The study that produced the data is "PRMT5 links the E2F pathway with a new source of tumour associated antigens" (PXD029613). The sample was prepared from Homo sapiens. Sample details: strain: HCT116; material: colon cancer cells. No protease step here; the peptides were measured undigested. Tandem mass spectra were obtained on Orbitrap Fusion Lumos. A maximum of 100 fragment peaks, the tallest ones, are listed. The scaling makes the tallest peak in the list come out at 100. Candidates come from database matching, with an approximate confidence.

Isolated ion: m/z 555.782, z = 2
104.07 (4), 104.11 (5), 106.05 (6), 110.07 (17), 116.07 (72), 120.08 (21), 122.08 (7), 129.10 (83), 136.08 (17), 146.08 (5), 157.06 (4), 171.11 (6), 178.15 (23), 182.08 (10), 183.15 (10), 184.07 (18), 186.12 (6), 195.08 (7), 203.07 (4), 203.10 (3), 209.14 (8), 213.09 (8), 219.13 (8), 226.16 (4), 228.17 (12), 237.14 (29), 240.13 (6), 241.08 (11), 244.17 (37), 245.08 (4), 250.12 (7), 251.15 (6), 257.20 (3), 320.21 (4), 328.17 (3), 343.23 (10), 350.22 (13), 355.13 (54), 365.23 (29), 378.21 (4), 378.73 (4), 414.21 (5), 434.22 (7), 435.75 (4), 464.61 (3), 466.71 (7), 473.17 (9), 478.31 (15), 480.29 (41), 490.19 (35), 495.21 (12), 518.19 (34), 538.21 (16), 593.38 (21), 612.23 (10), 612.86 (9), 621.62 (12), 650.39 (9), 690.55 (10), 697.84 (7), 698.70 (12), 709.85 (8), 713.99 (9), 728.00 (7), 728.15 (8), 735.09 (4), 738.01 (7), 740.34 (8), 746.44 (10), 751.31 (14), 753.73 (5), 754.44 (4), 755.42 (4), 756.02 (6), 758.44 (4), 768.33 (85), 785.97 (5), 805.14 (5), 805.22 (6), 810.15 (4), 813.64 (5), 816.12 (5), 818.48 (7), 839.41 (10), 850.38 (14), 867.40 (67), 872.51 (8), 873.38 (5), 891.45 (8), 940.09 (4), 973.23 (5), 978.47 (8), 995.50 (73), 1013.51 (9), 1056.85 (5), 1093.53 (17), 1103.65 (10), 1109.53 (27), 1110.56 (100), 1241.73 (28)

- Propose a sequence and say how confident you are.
  (-17.03)-QENYIHVKP
Match confidence: confident, 99%

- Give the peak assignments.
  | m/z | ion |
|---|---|
| 110.07 | imm. H |
| 116.07 | y1 |
| 136.08 | imm. Y |
| 213.09 | a2 |
| 226.16 | y2-H2O |
| 241.08 | b2 |
| 244.17 | y2 |
| 343.23 | y3 |
| 350.22 | int(IHV) |
| 355.13 | b3 |
| 365.23 | int(HVK) |
| 378.73 | y6 2+ |
| 414.21 | int(YIH) |
| 435.75 | y7 2+ |
| 478.31 | int(IHVK) |
| 480.29 | y4 |
| 490.19 | a4 |
| 518.19 | b4 |
| 593.38 | y5 |
| 740.34 | a6 |
| 751.31 | b6-NH3 |
| 768.33 | b6 |
| 839.41 | a7 |
| 850.38 | b7-NH3 |
| 867.40 | b7 |
| 978.47 | b8-NH3 |
| 995.50 | b8 |
| 1110.56 | precursor |